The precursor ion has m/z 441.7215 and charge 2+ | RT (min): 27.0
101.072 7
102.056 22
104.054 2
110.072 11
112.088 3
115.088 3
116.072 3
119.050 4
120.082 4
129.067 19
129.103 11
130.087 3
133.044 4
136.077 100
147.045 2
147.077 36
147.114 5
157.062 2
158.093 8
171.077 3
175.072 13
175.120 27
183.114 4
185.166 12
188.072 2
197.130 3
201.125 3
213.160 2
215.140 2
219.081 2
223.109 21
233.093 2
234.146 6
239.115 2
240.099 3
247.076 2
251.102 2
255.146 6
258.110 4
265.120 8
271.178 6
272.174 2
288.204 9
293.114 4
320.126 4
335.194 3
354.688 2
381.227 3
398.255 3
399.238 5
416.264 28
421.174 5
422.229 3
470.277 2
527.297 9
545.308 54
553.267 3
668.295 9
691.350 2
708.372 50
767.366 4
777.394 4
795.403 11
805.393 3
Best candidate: SSYEQIR
Assignment confidence: firm
Molecular formula: C37H59N11O14 | Calculated monoisotopic mass: 881.4243 Da | Mass error: +4.7 ppm | Matched intensity: 75% | Backbone bonds with an ion: 6 of 6 | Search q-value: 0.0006 | Protein's organism: Candida albicans
Matched peaks:
101.072 7 Imm-Q
102.056 22 Imm-E
104.054 2 ?
110.072 11 ?
112.088 3 Imm-R-NH3
115.088 3 ?
116.072 3 ?
119.050 4 ?
120.082 4 ?
129.067 19 ?
129.103 11 ?
130.087 3 ?
133.044 4 ?
136.077 100 Imm-Y
147.045 2 ?
147.077 36 a(2)
147.114 5 ?
157.062 2 b(2)-H2O
158.093 8 y(1)-NH3
171.077 3 ?
175.072 13 b(2)
175.120 27 y(1)
183.114 4 ?
185.166 12 ?
188.072 2 ?
197.130 3 ?
201.125 3 ?
213.160 2 ?
215.140 2 ?
219.081 2 ?
223.109 21 internal-SY-CO
233.093 2 internal-SY-H2O
234.146 6 ?
239.115 2 ?
240.099 3 internal-EQ-H2O
247.076 2 ?
251.102 2 internal-SY
255.146 6 ?
258.110 4 internal-EQ
265.120 8 internal-YE-CO
271.178 6 y(2)-NH3
272.174 2 ?
288.204 9 y(2)
293.114 4 internal-YE
320.126 4 b(3)-H2O
335.194 3 ?
354.688 2 y(5)²⁺
381.227 3 ?
398.255 3 y(3)-H2O
399.238 5 y(3)-NH3
416.264 28 y(3)
421.174 5 internal-YEQ
422.229 3 ?
470.277 2 ?
527.297 9 y(4)-H2O
545.308 54 y(4)
553.267 3 ?
668.295 9 ?
691.350 2 y(5)-NH3
708.372 50 y(5)
767.366 4 ?
777.394 4 y(6)-H2O
795.403 11 y(6)
805.393 3 ?

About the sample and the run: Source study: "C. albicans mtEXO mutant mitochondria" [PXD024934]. In terms of species, the sample is from Candida albicans. Sample details: material: isolated mitochondria; extract: FASP trypsin digest. The sample was digested using trypsin. Instrument used: LTQ Orbitrap Elite. Fragmentation used: HCD.